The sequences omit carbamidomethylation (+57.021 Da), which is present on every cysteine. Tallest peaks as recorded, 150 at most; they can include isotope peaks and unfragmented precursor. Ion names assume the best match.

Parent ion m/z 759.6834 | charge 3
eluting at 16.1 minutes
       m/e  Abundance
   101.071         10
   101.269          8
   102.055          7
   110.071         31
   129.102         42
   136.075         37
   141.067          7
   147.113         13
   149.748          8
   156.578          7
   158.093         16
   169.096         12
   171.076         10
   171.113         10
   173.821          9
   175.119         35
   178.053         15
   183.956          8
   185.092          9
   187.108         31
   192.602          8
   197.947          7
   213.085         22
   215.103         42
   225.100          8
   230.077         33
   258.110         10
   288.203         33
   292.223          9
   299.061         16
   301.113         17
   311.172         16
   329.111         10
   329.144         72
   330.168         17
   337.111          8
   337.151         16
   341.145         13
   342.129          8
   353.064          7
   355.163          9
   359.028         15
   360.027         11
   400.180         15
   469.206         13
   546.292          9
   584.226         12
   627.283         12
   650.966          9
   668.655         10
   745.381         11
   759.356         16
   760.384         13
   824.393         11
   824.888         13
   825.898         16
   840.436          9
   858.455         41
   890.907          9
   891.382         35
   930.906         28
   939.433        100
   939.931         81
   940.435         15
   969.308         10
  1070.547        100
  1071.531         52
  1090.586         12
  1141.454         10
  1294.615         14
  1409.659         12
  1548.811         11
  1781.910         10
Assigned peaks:
- 175.119: y1
- 288.203: y2
- 546.292: y4
- 745.381: y6
- 858.455: y7
- 1070.547: y9
- 1294.615: y11
- 1409.659: y12
- 890.907: y15²⁺
- 939.433: y16²⁺
- 215.103: b2
- 329.144: b3
- 400.180: b4
- 930.906: b17²⁺
- 158.093: y1-NH3
- 824.393: y14-H2O²⁺
- 824.888: y14-NH3²⁺
- 187.108: a2
- 169.096: internal AP
- 185.092: internal PD-CO
- 213.085: internal PD
- 230.077: internal DN
- 258.110: internal QE
- 301.113: internal DNA
- 341.145: internal PDQ
- 469.206: internal PDQQ
- 584.226: internal PDQQN[Deamidated]
- 101.071: Imm-Q
- 102.055: Imm-E
- 110.071: Imm-H
- 939.931: y16²⁺ M+1
- 940.435: y16²⁺ M+2
Peptide: VDNAPDQQN[Deamidated]SHPDLAQEEIR - strong or VDNAPDQ[Deamidated]QNSHPDLAQEEIR - very weak or VDNAPDQQ[Deamidated]NSHPDLAQEEIR - very weak
The peaks do not settle the modification site.
Modifications: deamidation on N9
Precursor error: -0.9 ppm
Matched intensity: 61%
Protein match: Contactin-associated protein-like 2 (CNTNAP2, Q9UHC6)
Organism: Homo sapiens
Precursor neutral mass: 2276.028 Da

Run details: The biological material was derived from Homo sapiens. Sample details: run type: fraction series; material: post-mortem brain tissue; clinical group: dementia; fraction: ERLIC fraction 16. The protein sample was treated with trypsin for digestion. Method used for fragmentation: HCD.